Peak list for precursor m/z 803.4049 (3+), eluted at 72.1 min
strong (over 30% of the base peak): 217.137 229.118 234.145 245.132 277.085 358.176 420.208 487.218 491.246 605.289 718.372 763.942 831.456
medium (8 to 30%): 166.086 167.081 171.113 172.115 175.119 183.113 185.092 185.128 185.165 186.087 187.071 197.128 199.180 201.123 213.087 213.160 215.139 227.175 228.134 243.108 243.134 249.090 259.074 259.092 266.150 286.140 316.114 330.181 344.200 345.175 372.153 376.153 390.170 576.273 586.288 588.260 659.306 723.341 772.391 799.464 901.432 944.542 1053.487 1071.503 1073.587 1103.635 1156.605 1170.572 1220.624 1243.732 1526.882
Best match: MLVGEELESTVM(ox)ELIINAGESK
Estimated probability: 99%
PTMs: oxidation on M12 | Monoisotopic mass: 2407.1862 Da | Bonds covered: 14 of 21 | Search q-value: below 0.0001 | Source protein: Phosphotransferase system (PTS) component IIA (bglI, B6EGW5) | Protein's organism: Aliivibrio salmonicida | Residues whose order the peaks leave open: M1-L2, G4-E6, S9-V11, G19-E20, S21-K22
Assigned peaks:
mz,ion
718.372,y7
831.456,y8
217.137,a2
605.289,y6
245.132,b2
277.085,int. M(ox)E
234.145,y2
491.246,y5
420.208,y4
944.542,y9
199.180,int. LI-CO
390.170,int. M(ox)EL
185.165,int. LV-CO
227.175,int. LI
1073.587,y10
243.134,int. EL
659.306,b6
213.160,int. LV
901.432,b8
1220.624,y11
215.139,int. EL-CO
259.074,int. M(ox)E-H2O
228.134,int. IN
201.123,int. TV
316.114,int. GEE
187.071,int. GE
772.391,b7
344.200,b3
259.092,int. EE
186.087,int. NA
588.260,y6-NH3
372.153,int. NAGE
376.153,int. VM(ox)E
183.113,int. TV-H2O
1071.503,b10-H2O
286.140,int. VGE
243.108,int. NAG
249.090,int. M(ox)E-CO
1170.572,b11-H2O
345.175,y3-H2O

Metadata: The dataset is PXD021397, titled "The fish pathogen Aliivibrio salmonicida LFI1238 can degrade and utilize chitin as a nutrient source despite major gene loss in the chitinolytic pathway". Sample species: Aliivibrio salmonicida LFI1238. The study tests whether the fish pathogen Aliivibrio salmonicida LFI1238 can degrade and use chitin despite gene decay in its chitinolytic pathway. Proteomics was done on cultures grown on beta-chitin as the sole carbon source, split into supernatant, cell pellet and substrate-bound fractions, to detect the chitinase and lytic polysaccharide monooxygenases. Sample details: strain: LFI1238; medium: minimal medium with 1% beta-chitin as sole carbon source; time: mid-exponential phase. Proteins were digested with trypsin. Fragment spectra were generated by HCD and measured on Q Exactive.